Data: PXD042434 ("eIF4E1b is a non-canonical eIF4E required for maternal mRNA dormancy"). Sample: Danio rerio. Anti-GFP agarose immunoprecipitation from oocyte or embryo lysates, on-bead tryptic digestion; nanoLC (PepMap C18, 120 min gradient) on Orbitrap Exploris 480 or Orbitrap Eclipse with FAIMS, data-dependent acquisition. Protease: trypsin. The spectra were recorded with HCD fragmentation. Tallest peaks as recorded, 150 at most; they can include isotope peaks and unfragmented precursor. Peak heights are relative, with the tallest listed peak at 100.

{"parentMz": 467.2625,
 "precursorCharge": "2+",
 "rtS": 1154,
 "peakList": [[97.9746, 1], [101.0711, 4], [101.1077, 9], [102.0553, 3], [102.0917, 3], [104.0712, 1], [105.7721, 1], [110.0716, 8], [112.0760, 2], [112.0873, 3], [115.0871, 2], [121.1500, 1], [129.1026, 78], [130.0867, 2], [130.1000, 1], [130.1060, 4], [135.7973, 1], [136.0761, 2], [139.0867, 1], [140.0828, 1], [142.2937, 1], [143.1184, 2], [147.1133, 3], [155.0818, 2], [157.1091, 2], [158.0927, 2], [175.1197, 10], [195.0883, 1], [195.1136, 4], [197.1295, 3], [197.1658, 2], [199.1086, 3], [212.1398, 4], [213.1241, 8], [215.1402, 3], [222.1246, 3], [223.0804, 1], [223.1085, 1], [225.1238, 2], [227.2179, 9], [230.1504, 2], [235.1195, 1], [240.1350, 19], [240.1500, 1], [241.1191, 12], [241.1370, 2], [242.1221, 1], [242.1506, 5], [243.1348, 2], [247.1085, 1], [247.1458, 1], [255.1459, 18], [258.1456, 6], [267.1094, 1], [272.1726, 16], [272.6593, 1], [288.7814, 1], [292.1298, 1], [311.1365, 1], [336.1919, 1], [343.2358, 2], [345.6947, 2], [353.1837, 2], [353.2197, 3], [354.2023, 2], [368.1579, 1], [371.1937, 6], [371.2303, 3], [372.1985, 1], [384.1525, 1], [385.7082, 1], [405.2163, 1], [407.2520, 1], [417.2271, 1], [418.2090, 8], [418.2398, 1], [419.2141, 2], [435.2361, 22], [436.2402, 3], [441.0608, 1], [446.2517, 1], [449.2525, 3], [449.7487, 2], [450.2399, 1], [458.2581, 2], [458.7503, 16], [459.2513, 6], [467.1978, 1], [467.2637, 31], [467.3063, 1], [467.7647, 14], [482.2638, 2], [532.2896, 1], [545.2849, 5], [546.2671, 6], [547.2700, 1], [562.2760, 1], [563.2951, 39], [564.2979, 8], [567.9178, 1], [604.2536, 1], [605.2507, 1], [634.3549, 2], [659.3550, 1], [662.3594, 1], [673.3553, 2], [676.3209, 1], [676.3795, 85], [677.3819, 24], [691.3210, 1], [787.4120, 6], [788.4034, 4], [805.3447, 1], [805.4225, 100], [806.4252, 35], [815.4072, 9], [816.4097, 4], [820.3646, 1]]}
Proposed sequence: KEIQYPR (0.99)
PTMs: none
Molecular formula: C42H68N12O12
Theoretical neutral mass: 932.5080 Da
Precursor error: +2.7 ppm
Intensity explained: 74%
Bonds covered: 6 of 6
Residues the ladder does not order: none
Peak annotations:
| m/z | ion |
|---|---|
| 101.0711 | Imm-Q |
| 101.1077 | a1 |
| 102.0553 | Imm-E |
| 112.0873 | Imm-R-NH3 |
| 136.0761 | Imm-Y |
| 157.1091 | y1-H2O |
| 158.0927 | y1-NH3 |
| 175.1197 | y1 |
| 215.1402 | int EI-CO |
| 225.1238 | int EI-H2O |
| 230.1504 | a2 |
| 240.1350 | b2-H2O |
| 241.1191 | b2-NH3 |
| 241.1370 | b2-H2O M+1 |
| 242.1221 | b2-NH3 M+1 |
| 242.1506 | int IQ |
| 243.1348 | int EI |
| 255.1459 | y2-NH3 |
| 258.1456 | b2 |
| 272.1726 | y2 |
| 292.1298 | int QY |
| 343.2358 | a3 |
| 353.1837 | int EIQ-H2O |
| 353.2197 | b3-H2O |
| 354.2023 | b3-NH3 |
| 371.1937 | int EIQ |
| 371.2303 | b3 |
| 372.1985 | int EIQ M+1 |
| 405.2163 | int IQY |
| 417.2271 | y3-H2O |
| 418.2090 | y3-NH3 |
| 419.2141 | y3-NH3 M+1 |
| 435.2361 | y3 |
| 436.2402 | y3 M+1 |
| 458.2581 | precursor-H2O^2 |
| 458.7503 | precursor-NH3^2 |
| 459.2513 | precursor-NH3^2 M+1 |
| 467.2637 | precursor^2 |
| 467.7647 | precursor^2 M+1 |
| 482.2638 | b4-NH3 |
| 545.2849 | y4-H2O |
| 546.2671 | y4-NH3 |
| 547.2700 | y4-NH3 M+1 |
| 563.2951 | y4 |
| 564.2979 | y4 M+1 |
| 634.3549 | a5 |
| 659.3550 | y5-NH3 |
| 662.3594 | b5 |
| 676.3795 | y5 |
| 677.3819 | y5 M+1 |
| 787.4120 | y6-H2O |
| 788.4034 | y6-NH3 |
| 805.4225 | y6 |
| 806.4252 | y6 M+1 |